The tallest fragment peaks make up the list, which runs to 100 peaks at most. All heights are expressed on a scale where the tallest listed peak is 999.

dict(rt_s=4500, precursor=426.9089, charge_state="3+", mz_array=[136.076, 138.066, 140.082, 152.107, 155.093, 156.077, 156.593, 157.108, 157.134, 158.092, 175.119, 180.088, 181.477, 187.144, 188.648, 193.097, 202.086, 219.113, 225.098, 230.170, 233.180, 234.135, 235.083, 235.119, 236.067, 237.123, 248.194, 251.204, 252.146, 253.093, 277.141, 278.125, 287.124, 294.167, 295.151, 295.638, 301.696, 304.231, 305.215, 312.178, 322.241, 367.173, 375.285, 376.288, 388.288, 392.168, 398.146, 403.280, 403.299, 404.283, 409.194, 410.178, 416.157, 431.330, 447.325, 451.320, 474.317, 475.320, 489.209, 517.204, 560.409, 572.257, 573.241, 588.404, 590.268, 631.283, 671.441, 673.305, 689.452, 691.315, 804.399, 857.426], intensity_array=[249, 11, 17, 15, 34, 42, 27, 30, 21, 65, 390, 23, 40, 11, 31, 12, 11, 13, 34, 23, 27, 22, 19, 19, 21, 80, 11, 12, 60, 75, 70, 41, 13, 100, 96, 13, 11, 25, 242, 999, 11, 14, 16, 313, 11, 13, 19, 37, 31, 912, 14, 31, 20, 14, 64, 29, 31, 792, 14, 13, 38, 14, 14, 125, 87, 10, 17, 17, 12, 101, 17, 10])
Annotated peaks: 312.18 = y2, 404.28 = b1, 475.32 = b2, 175.12 = y1, 376.29 = a1, 136.08 = immonium Y, 305.22 = tag ion, 588.40 = b3, 691.32 = y5, 294.17 = y2-H2O, 295.15 = y2-NH3, 590.27 = y4, 253.09 = int. DH, 158.09 = y1-NH3, 447.33 = a2, 560.41 = a3, 225.10 = int. DH-CO, 410.18 = y3-NH3, 157.11 = y1-H2O, 156.59 = y2^2+, 416.16 = int. YDH, 673.31 = y5-H2O, 671.44 = b4-H2O, 804.40 = y6, 409.19 = y3-H2O, 573.24 = y4-NH3, 572.26 = y4-H2O, 287.12 = y4-NH3^2+, 295.64 = y4^2+, 517.20 = int. TYDH, 689.45 = b4, 857.43 = y7-H2O
Candidates, best first:
1. (tmtpro)-VALTYDHR - 99%
Modified residues: a TMTpro tag on the N-terminus
Elemental formula: C51[13C]7H92N14[15N]2O16
Calculated monoisotopic mass: 1277.7053 Da
Matched intensity: 84%
Backbone bonds with an ion: 6 of 7
Order not shown by the fragments: Y5-D6

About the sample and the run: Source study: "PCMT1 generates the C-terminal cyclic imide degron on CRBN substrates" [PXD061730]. Species in the dataset: Homo sapiens and Mus musculus. The sample: run type: fraction series; material: hippocampus; tmt channels: wild type and Crbn knockout mice (4 each); fraction: 10. Digestion enzyme: trypsin. Instrument: Orbitrap Eclipse; fragmentation: HCD.